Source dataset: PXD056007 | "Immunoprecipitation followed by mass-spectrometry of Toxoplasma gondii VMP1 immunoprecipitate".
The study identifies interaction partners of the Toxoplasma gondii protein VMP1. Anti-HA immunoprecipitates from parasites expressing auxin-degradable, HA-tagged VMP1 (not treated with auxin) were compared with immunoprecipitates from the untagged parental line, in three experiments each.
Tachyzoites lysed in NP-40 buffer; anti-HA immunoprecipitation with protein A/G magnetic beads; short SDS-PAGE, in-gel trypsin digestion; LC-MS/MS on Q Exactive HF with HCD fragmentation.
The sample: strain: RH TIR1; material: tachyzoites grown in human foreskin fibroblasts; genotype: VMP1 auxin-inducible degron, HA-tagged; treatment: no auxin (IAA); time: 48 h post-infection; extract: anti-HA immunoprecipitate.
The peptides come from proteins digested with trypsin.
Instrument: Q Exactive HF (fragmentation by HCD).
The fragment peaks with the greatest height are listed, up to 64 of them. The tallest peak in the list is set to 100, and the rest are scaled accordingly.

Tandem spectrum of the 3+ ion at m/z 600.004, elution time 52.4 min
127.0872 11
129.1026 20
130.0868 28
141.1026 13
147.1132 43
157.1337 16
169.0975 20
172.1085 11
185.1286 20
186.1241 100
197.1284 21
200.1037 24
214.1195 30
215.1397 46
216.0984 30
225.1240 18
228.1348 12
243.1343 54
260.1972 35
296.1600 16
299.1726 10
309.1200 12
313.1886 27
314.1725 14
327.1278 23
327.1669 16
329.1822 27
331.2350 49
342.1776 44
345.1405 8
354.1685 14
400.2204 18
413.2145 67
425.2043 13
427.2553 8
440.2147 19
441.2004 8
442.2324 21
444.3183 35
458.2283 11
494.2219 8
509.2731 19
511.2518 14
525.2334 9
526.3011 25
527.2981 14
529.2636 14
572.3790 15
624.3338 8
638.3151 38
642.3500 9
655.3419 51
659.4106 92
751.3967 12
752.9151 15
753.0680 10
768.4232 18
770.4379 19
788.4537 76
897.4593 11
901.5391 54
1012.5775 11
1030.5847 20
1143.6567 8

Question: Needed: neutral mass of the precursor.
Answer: The expression (m/z − 1.00728) × 3 evaluates to 1796.990 Da.

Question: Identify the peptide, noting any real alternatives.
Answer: NVQALEIELQ[Deamidated]SQLALK 0.99

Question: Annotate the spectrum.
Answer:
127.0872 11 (n/a)
129.1026 20 (y1-H2O)
130.0868 28 (y1-NH3)
141.1026 13 (n/a)
147.1132 43 (y1)
157.1337 16 (int AL-CO)
169.0975 20 (n/a)
172.1085 11 (int QA-CO)
185.1286 20 (int AL)
186.1241 100 (a2)
197.1284 21 (n/a)
200.1037 24 (int QA)
214.1195 30 (b2)
215.1397 46 (int LE-CO)
216.0984 30 (int SQ)
225.1240 18 (int LE-H2O)
228.1348 12 (int VQ)
243.1343 54 (int LE)
260.1972 35 (y2)
296.1600 16 (int ALE-H2O)
299.1726 10 (int VQA)
309.1200 12 (n/a)
313.1886 27 (int QAL)
314.1725 14 (int ALE)
327.1278 23 (int Q[Deamidated]SQ-H2O)
327.1669 16 (n/a)
329.1822 27 (int SQL)
331.2350 49 (y3)
342.1776 44 (b3)
345.1405 8 (int Q[Deamidated]SQ)
354.1685 14 (n/a)
400.2204 18 (int SQLA)
413.2145 67 (b4)
425.2043 13 (n/a)
427.2553 8 (int ALEI)
440.2147 19 (n/a)
441.2004 8 (n/a)
442.2324 21 (int QALE)
444.3183 35 (y4)
458.2283 11 (int LQ[Deamidated]SQ)
494.2219 8 (n/a)
509.2731 19 (b5-NH3)
511.2518 14 (n/a)
525.2334 9 (n/a)
526.3011 25 (b5)
527.2981 14 (n/a)
529.2636 14 (n/a)
572.3790 15 (y5)
624.3338 8 (n/a)
638.3151 38 (b6-NH3)
642.3500 9 (n/a)
655.3419 51 (b6)
659.4106 92 (y6)
751.3967 12 (b7-NH3)
752.9151 15 (n/a)
753.0680 10 (n/a)
768.4232 18 (b7)
770.4379 19 (y7-H2O)
788.4537 76 (y7)
897.4593 11 (b8)
901.5391 54 (y8)
1012.5775 11 (y9-H2O)
1030.5847 20 (y9)
1143.6567 8 (y10)

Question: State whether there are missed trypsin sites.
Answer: No missed cleavages.

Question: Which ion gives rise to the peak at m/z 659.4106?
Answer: m/z 659.4106, ion y6, the last 6 residues (SQLALK), charge 1+.

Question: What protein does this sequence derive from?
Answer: Keratin, type I cytoskeletal 10 (KRT10, P13645, Homo sapiens), residues 371 to 386.

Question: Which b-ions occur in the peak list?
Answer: b2, b3, b4, b5, b6, b7 and b8.